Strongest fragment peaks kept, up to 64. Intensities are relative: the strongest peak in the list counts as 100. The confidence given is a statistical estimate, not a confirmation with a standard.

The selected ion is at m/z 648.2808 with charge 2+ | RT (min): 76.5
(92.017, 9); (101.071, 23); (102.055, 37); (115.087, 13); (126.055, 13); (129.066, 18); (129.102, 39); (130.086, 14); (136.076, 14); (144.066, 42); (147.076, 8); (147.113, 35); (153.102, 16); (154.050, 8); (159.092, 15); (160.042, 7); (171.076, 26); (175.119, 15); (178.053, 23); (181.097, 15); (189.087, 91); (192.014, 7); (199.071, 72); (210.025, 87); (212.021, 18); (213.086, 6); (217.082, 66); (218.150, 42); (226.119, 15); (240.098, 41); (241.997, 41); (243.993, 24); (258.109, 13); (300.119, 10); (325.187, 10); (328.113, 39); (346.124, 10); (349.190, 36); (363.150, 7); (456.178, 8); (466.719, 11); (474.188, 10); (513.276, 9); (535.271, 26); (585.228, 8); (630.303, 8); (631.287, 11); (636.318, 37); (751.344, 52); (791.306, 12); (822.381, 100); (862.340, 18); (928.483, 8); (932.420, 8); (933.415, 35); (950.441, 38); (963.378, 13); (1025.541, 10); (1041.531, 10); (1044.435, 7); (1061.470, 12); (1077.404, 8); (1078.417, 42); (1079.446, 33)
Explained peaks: y1 147.11 | y2 218.15 | y3 349.19 | y4 535.27 | y5 636.32 | y6 751.34 | y7 822.38 | y8 950.44 | b2 217.08 | b3 346.12 | b4 474.19 | b9 1078.42 | y1-H2O 129.10 | y1-NH3 130.09 | y8-NH3 933.42 | y8-H2O++ 466.72 | y9-H2O 1061.47 | b2-H2O 199.07 | b3-H2O 328.11 | b4-H2O 456.18 | a2 189.09 | int. EQ-H2O 240.10 | int. EQ 258.11 | Q immonium 101.07 | E immonium 102.06 | W immonium 159.09
Sequence: DTEQADTWMAK
Assignment confidence: 0.99
Other possibilities: nothing close
Modifications: none
Formula: C54H82N14O21S
Bonds covered: 9 of 10
From protein: Spectrin alpha chain (alpha-Spec, P13395)
Residues: 478-488
Species: Drosophila melanogaster
Order not fixed by the main ion series: D1-T2

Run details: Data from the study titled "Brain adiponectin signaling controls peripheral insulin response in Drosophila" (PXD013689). The specimen is from Drosophila melanogaster. Co-immunoprecipitation mass spectrometry was used to find endogenous interactors of the Drosophila adiponectin receptor (AdipoR). Myc-tagged AdipoR was pulled down with anti-Myc beads from larvae that express it ubiquitously. Wild-type larvae and larvae expressing an unrelated Myc-tagged seven-pass membrane protein (Smo-myc) served as negative controls, and co-expression with human adiponectin served as a positive control, each in triplicate. Recorded for this sample: material: whole larvae lysate; extract: anti-Myc immunoprecipitation. Proteolysis: trypsin. The peptides were measured on Q Exactive.